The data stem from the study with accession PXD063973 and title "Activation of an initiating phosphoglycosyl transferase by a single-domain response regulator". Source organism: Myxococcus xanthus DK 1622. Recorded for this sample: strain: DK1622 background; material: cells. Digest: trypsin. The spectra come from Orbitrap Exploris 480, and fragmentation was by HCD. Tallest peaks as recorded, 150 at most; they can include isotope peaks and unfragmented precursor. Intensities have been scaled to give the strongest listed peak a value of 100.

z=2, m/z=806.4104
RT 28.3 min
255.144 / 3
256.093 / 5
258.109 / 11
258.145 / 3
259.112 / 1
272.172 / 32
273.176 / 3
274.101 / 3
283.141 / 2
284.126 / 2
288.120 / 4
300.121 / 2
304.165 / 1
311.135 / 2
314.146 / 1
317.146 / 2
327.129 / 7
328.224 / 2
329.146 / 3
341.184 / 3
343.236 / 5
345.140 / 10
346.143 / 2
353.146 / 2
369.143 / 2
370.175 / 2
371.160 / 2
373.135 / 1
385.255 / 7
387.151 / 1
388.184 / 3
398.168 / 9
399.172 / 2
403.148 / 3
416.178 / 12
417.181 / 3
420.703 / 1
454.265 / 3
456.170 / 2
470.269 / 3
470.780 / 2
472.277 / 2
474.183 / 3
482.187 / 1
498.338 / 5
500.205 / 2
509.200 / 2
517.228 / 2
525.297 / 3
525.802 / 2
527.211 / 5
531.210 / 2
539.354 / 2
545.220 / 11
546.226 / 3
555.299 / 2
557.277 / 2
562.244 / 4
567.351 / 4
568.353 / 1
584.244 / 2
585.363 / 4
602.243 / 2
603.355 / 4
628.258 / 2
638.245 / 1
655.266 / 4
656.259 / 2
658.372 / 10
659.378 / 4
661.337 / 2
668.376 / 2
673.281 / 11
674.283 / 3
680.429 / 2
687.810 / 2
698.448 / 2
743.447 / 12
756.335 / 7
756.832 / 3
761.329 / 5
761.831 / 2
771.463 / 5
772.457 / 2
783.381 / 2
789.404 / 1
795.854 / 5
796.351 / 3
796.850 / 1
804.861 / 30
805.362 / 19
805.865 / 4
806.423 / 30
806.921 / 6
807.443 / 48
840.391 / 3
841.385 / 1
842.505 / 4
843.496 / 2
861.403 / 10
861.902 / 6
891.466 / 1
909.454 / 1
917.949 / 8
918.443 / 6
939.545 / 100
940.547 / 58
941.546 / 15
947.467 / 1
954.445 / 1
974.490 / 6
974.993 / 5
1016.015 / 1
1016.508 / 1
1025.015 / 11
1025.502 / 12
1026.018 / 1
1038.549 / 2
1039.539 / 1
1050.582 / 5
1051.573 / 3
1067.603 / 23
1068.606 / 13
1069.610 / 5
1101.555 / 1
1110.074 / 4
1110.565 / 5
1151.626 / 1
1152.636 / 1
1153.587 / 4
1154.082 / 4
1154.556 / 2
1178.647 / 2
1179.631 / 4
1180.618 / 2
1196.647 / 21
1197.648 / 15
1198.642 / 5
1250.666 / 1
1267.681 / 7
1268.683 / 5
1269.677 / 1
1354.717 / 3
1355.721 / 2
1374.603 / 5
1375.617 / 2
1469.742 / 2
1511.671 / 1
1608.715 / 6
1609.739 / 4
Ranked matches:
* AADSAEQPALC[Carbamidomethyl]LIPR (secure)
Modified residues: carbamidomethylation on C11; Monoisotopic mass: 1610.8086 Da; Explained intensity: 54%; Backbone bonds with an ion: 11 of 14; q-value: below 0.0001; From protein: Heat shock protein 70 family protein (MXAN_5323, Q1D1K0); Protein positions: 477-491; Neutral mass: 1610.806 Da; Order not fixed by the main ion series: P8-A9, P14-R15
Interpreted peaks: y(8) = 939.545, y(8) isotope = 940.547, y(2) = 272.172, y(9) = 1067.603, y(10) = 1196.647, y(10) isotope = 1197.648, y(8) 2nd isotope = 941.546, y(9) isotope = 1068.606, b(5) = 416.178, b(3) = 258.109, b(6) = 545.220, b(7) = 673.281, y(5) = 658.372, b(4) = 345.140, b(5)-H2O = 398.168, y(3) = 385.255, y(11) = 1267.681, b(4)-H2O = 327.129, y(6) = 771.463, int. ADS-H2O = 256.093, y(10) 2nd isotope = 1198.642, y(9)-NH3 = 1050.582, y(11) isotope = 1268.683, y(9) 2nd isotope = 1069.610, y(4) = 498.338, b(6)-H2O = 527.211, int. SAE = 288.120, y(5) isotope = 659.378, b(7)-H2O = 655.266, y(10)-NH3 = 1179.631, y(2) isotope = 273.176, int. AEQ = 329.146, int. ADS = 274.101, b(6) isotope = 546.226, int. DSAE = 403.148, a(5) = 388.184, b(5) isotope = 417.181, b(7) isotope = 674.283, y(12) = 1354.717, y(2)-NH3 = 255.144, b(7)-NH3 = 656.259, int. PALC[Carbamidomethyl]LI = 668.376, int. PALC[Carbamidomethyl]L = 555.299, b(4) isotope = 346.143, int. AEQ-H2O = 311.135, a(4) = 317.146, a(6) = 517.228, y(12) isotope = 1355.721, y(13) = 1469.742, b(5)-H2O isotope = 399.172, y(10)-H2O = 1178.647, b(3) isotope = 259.112, b(10) = 954.445, y(11) 2nd isotope = 1269.677, y(11)-NH3 = 1250.666
Probable co-eluting peptide: LSGLTLLLPHGYEGQGPEHSSAR/3 at m/z 807.08, with b(3) = 258.145, b(5) = 472.277, y(5) = 557.277, b(6) = 585.363, b(7) = 698.448, y(8) = 840.391, y(13) = 1374.603, y(14) = 1511.671, y(15) = 1608.715